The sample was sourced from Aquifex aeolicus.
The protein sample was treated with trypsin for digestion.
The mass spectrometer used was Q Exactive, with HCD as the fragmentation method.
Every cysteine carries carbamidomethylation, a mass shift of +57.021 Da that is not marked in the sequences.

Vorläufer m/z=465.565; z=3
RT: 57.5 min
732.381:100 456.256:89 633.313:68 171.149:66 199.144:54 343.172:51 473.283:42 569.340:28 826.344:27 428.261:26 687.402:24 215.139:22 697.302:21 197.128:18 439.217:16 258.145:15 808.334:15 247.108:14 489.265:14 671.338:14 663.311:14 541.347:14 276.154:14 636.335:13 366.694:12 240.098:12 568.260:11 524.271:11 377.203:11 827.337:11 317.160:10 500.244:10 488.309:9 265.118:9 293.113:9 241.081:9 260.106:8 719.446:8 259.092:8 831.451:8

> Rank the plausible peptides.
RGEILEEEYEK (0.99)

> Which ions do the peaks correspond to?
y2 276.154
y3 439.217
y4 568.260
y5 697.302
y6 826.344
b3 343.172
b4 456.256
b5 569.340
y2-H2O 258.145
y6-H2O 808.334
a4 428.261
a5 541.347

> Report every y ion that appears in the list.
y2, y3, y4, y5 and y6.

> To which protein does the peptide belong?
Histidinol dehydrogenase (hisD, O66976), residues 23 to 33.

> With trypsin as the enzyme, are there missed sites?
After R1; 1 in total.

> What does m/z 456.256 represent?
Peak m/z 456.256 -> b4: the first 4 residues (RGEI), charge 1+.